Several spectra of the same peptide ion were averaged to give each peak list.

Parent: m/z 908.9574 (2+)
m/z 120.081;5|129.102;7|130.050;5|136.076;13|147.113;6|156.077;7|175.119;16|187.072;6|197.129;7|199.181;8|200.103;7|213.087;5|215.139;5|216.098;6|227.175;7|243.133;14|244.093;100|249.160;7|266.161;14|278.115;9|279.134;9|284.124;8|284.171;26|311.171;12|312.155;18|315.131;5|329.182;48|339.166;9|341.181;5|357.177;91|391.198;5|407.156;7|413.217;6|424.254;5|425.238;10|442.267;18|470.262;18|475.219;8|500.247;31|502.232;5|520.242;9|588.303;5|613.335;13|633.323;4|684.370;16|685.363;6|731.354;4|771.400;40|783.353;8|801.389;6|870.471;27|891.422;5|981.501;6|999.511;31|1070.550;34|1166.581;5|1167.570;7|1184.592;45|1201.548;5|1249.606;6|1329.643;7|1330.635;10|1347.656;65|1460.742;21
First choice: GGEIIYNAEVSALSEHK - 0.99
Molecular formula: C79H125N21O28
Calculated monoisotopic mass: 1815.9003 Da
Intensity explained: 80%
Bonds covered: 14 of 16
Order not fixed by the main ion series: G1-E3
Annotated peaks: 147.11 -> y1 +K, 284.17 -> y2 +H, 413.22 -> y3 +E, 500.25 -> y4 +S, 613.34 -> y5 +L, 684.37 -> y6 +A, 771.40 -> y7 +S, 870.47 -> y8 +V, 999.51 -> y9 +E, 1070.55 -> y10 +A, 1184.59 -> y11 +N, 1347.66 -> y12 +Y, 1460.74 -> y13 +I, 244.09 -> b3 +GGE, 357.18 -> b4 +I, 470.26 -> b5 +I, 633.32 -> b6 +Y, 129.10 -> y1-H2O, 266.16 -> y2-H2O, 981.50 -> y9-H2O, 1166.58 -> y11-H2O, 1167.57 -> y11-NH3, 1329.64 -> y12-H2O, 1330.64 -> y12-NH3, 339.17 -> b4-H2O, 216.10 -> a3, 329.18 -> a4, 442.27 -> a5, 187.07 -> internal GE, 199.18 -> internal II-CO, 215.14 -> internal EI-CO, 227.18 -> internal II, 243.13 -> internal EI, 278.12 -> internal YN, 315.13 -> internal NAE, 391.20 -> internal IYN, 136.08 -> immonium Y, 685.36 -> y6+i

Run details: Organism of origin: Escherichia coli. Dissociation method: HCD.